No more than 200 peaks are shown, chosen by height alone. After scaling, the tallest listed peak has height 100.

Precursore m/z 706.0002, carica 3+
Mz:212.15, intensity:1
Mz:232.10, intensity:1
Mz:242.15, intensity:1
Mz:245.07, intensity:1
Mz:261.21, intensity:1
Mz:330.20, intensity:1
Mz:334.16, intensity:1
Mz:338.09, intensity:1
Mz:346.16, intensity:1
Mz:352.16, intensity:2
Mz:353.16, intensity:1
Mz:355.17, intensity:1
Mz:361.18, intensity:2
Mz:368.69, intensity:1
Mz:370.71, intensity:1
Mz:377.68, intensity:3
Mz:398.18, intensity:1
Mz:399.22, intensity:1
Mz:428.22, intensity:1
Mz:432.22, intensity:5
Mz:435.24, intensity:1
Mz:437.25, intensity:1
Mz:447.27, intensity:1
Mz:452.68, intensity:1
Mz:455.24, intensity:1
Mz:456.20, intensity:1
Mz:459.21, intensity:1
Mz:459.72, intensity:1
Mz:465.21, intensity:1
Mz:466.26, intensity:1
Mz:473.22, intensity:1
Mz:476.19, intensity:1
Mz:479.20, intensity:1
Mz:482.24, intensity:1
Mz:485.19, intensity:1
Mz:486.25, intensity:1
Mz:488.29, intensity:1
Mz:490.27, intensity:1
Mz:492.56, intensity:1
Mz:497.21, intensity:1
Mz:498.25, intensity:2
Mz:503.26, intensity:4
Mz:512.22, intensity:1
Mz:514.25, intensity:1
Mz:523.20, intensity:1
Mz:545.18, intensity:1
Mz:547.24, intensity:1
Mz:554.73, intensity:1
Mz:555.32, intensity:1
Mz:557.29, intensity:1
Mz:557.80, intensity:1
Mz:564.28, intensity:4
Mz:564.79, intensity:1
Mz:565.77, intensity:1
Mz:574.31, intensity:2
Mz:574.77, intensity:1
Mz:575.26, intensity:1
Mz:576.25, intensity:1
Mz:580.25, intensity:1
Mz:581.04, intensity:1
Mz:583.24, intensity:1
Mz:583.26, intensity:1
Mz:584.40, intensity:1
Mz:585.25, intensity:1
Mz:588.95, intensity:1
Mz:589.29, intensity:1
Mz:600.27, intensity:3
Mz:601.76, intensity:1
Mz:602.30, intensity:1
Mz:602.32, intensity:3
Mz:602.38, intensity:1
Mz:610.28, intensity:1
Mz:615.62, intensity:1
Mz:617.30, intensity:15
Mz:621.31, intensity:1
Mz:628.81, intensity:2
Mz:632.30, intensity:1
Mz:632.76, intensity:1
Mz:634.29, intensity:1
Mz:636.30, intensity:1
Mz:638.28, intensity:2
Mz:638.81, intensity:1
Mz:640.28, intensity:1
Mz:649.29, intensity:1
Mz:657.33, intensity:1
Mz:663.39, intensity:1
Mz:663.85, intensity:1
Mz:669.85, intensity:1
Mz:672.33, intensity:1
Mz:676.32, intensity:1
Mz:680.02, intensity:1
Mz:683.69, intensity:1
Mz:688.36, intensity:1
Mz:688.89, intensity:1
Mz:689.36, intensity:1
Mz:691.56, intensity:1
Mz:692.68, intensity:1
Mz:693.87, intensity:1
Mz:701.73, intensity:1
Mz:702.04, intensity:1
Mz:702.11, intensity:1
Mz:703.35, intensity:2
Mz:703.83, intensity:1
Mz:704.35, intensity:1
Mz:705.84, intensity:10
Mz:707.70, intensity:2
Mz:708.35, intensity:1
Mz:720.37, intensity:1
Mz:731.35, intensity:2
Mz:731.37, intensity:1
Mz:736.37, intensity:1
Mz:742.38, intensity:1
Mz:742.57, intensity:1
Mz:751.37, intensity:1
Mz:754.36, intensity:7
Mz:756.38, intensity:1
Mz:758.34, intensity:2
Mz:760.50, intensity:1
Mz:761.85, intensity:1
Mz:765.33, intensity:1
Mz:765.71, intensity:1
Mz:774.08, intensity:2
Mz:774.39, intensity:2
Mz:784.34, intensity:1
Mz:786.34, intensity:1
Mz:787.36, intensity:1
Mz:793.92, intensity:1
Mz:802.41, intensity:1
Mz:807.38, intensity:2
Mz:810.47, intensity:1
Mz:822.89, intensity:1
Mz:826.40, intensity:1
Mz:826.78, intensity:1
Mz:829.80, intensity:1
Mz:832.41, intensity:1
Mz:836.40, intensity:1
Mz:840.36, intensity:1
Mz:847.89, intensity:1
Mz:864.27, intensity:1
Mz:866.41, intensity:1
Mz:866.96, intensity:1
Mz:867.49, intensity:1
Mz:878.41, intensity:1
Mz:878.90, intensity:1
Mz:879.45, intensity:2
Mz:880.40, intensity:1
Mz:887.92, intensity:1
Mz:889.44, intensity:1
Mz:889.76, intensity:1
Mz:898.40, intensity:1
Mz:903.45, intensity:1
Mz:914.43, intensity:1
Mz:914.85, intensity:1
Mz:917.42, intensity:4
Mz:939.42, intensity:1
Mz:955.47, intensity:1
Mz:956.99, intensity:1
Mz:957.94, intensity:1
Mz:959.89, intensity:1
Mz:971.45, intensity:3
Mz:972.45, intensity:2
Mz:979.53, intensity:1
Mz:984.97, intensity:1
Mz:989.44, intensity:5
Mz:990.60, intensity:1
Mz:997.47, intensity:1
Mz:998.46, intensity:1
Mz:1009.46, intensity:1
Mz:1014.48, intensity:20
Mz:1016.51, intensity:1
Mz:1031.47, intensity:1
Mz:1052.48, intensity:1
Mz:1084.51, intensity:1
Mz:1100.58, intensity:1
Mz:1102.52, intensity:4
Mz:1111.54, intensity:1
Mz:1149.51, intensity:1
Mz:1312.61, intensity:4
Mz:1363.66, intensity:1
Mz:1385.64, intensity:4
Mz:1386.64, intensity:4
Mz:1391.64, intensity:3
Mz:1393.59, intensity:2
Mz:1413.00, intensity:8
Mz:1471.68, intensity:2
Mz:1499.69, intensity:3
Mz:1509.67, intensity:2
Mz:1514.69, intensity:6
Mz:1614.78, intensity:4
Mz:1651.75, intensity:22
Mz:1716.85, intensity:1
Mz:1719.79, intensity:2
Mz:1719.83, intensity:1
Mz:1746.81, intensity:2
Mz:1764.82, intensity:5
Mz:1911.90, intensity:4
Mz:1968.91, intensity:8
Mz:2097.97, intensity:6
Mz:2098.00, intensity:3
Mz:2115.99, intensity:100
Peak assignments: y3 +ADR at 361.18; y4 +A at 432.22; y5 +A at 503.26; y6 +N at 617.30; y7 +H at 754.36; y7^2 at 377.68; y8 +Y at 917.42; y8^2 at 459.21; y9 +P at 1014.48; y10^2 +L at 564.28; y11^2 +E at 628.81; y12 +E at 1385.64; y13 +E at 1514.69; y14 +H at 1651.75; y15 +L at 1764.82; y15^3 at 588.95; y16 +F at 1911.90; y17 +G at 1968.91; y17^2 at 984.97; b3 +FGF at 352.16; b5 +LH at 602.32; b6 +E at 731.35; b8 +EE at 989.44; b9 +L at 1102.52; b12 +PYH at 1499.69; b13^2 +N at 807.38; b15^2 +AA at 878.41; b17^2 +AD at 971.45; y6-17 at 600.27; y9-17 at 997.47; y15-18 at 1746.81; b3-18 at 334.16; b9-18 at 1084.51; a5 at 574.31; parent at 2115.99; int PYH at 398.18; int GFLH at 455.24; int PYHN at 512.22; int PYHNA at 583.26; y10^2 M+1 at 564.79; y15^3 M+1 at 589.29; y12 M+1 at 1386.64
Assignment: FGFLHEEELPYHNAAADR
P(correct): 99%
Competing matches: none found
Modified residues: none; Calculated monoisotopic mass: 2114.9810 Da; Error: -1.1 ppm; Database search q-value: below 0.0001; From protein: USP6 N-terminal-like protein (Usp6nl, Q80XC3); Residues: 48-65; Taxon: Mus musculus; Order not shown by the fragments: A16-D17

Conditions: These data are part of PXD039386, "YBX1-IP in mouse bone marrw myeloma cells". Sample: Mus musculus. Sample conditions: material: bone marrow myeloma cells; treatment: immunoprecipitation with anti-YBX1 antibody; extract: YBX1 immunoprecipitate, in-gel trypsin digest. The protein sample was treated with trypsin for digestion. Instrument: Q Exactive HF, CID.